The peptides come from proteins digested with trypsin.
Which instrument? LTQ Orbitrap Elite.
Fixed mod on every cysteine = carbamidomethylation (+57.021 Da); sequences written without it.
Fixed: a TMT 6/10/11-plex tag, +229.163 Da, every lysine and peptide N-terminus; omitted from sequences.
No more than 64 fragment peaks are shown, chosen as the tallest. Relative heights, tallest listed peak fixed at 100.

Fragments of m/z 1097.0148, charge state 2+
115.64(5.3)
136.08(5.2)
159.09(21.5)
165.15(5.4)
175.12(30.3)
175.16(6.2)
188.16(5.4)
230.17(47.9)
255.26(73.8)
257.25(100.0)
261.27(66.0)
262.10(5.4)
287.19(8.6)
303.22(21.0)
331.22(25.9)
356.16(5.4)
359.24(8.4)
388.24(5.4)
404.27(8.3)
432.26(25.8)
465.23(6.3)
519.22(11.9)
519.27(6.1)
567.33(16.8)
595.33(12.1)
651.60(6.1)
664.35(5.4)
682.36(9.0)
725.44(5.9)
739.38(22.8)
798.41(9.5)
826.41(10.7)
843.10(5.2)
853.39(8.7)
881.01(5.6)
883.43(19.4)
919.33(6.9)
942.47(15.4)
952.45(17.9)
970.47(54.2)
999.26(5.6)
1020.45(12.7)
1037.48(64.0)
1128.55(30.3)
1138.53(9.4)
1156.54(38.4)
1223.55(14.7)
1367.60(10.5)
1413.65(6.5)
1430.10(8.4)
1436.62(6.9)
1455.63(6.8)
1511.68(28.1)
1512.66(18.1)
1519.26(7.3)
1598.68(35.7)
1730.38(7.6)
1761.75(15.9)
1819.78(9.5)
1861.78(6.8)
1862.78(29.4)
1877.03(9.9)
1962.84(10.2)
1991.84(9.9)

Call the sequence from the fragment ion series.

Taking the precursor at m/z 1097.0148 with its charge of 2+, we get a neutral mass of 2192.015 Da.

y ions, from the C-terminus, starting at water plus a proton (19.018):
y1 175.12: +156.10 = R
y3 359.24: +184.12 = possibly A + L/I
y4 519.27: +160.03 = C(+57.02)
y(n) 853.39: +334.12 = unidentified residues
y(n) 1037.48: +184.09 = possibly P + S
y(n) 1223.55: +186.07 = W
y(n) 1367.60: +144.05 = possibly G + S
y(n) 1598.68: +231.08 = possibly A + C(+57.02)
y(n) 1761.75: +163.07 = Y
y(n) 1862.78: +101.03 = T
Beyond the last y ion, up to the whole peptide (MH+): 330.24 = T with the terminal +229.16

b series, read from the N-terminus, starting from a proton (1.007):
b1 331.22: +330.21 = T with the terminal +229.16
b2 432.26: +101.04 = T
b3 595.33: +163.07 = Y
b4 682.36: +87.03 = S
b5 739.38: +57.02 = G
b6 826.41: +87.03 = S
b7 883.43: +57.02 = G
b8 970.47: +87.04 = S
b9 1156.54: +186.07 = W
b(n) 1511.68: +355.14 = unidentified residues

Given the precursor mass, the b ion at 1511.68 and the y ion at 853.39 break bonds that are 171.04 apart: unidentified residues
Given the precursor mass, the b ion at 1511.68 and the y ion at 519.27 break bonds that are 163.08 apart: Y

What the steps support is TTYSGSGSW[gap 184.09][gap 171.04]YC[gap 184.12]R; they leave the rest open.

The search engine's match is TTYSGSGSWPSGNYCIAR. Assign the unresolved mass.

Gap 184.09 -> PS (184.085)
Gap 171.04 -> GN (171.064)
Gap 184.12 -> IA (184.121)
The whole peptide comes to 2192.016 Da, against 2192.015 measured.

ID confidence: very high
Assigned peaks: 1037.48 (y9) | 970.47 (b8) | 230.17 (intact tag) | 1156.54 (b9) | 1598.68 (y15) | 1128.55 (a9) | 175.12 (y1) | 1862.78 (y17) | 1511.68 (b13) | 331.22 (b1) | 432.26 (b2) | 739.38 (b5) | 159.09 (immonium W) | 303.22 (a1) | 883.43 (b7) | 952.45 (b8-H2O) | 567.33 (a3) | 1761.75 (y16) | 942.47 (a8) | 1223.55 (y10) | 1020.45 (y9-NH3) | 595.33 (b3) | 519.22 (int(PSGNY)) | 826.41 (b6) | 1367.60 (y12) | 798.41 (a6) | 1138.53 (b9-H2O) | 682.36 (b4) | 853.39 (y7) | 359.24 (y3) | 404.27 (a2) | 1436.62 (y13-H2O) | 519.27 (y4) | 356.16 (int(PSGN)) | 664.35 (b4-H2O) | 136.08 (immonium Y)